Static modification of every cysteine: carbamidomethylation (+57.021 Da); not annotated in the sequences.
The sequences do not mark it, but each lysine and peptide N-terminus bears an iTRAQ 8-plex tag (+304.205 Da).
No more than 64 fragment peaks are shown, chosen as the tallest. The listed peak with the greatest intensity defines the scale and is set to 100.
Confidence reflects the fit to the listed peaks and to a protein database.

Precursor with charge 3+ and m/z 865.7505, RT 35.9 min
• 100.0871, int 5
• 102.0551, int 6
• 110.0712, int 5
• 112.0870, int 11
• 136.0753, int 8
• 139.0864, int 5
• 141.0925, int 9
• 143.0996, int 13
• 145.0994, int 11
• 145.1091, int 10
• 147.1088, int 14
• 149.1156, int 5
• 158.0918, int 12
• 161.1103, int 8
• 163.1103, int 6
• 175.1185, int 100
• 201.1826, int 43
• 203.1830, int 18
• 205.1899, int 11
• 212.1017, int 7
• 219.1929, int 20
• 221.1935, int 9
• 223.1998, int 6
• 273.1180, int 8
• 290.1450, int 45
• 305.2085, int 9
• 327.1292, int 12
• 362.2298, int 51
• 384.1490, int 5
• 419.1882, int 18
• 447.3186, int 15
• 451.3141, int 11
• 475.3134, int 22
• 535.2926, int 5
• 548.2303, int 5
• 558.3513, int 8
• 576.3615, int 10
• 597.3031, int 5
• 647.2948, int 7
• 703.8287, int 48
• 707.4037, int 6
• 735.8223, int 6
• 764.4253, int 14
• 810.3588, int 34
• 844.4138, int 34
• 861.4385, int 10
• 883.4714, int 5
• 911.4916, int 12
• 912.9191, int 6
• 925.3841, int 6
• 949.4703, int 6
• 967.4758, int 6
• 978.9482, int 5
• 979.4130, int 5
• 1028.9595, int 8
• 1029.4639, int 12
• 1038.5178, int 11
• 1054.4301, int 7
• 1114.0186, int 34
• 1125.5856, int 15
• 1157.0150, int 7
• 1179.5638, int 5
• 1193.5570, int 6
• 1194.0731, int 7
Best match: GITMGFVDLM[Oxidation]REDYVEEDR
P(correct): 0.99
Other possibilities: nothing close
Modified residues: oxidation on M10
Molecular formula: C104[13C]7H175N28[15N]O38S2
Error: -0.1 ppm
Intensity explained: 58%
Bonds covered: 15 of 18
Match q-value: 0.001
Source protein: Ribulose bisphosphate carboxylase large chain (cbbL, B0JVL8)
Taxon: Microcystis aeruginosa
Order taken from the database: V7-D8, L9-R11
Interpreted peaks: 102.0551 imm(E) | 112.0870 imm(R-17) | 136.0753 imm(Y) | 158.0918 y1-17 | 175.1185 y1 | 273.1180 y2-17 | 290.1450 y2 | 305.2085 intact tag | 362.2298 b1 | 419.1882 y3 | 447.3186 a2 | 475.3134 b2 | 548.2303 y4 | 558.3513 b3-18 | 576.3615 b3 | 647.2948 y5 | 703.8287 y11-64^2 | 707.4037 b4 | 735.8223 y11^2 | 764.4253 b5 | 810.3588 y6 | 844.4138 p-64^3 | 911.4916 b6 | 925.3841 y7 | 1054.4301 y8 | 1125.5856 b8

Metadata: The sample is from Microcystis aeruginosa. Cells ground in liquid nitrogen, TCA/acetone precipitation, SDT lysis, FASP trypsin digestion, 8-plex iTRAQ labelling, pooled, SCX fractionation into 15 fractions, C18 nanoLC-MS/MS (60 min) on Q Exactive, positive mode, top-10 HCD. Digestion of the proteins employed trypsin. Acquired on Q Exactive HF with HCD.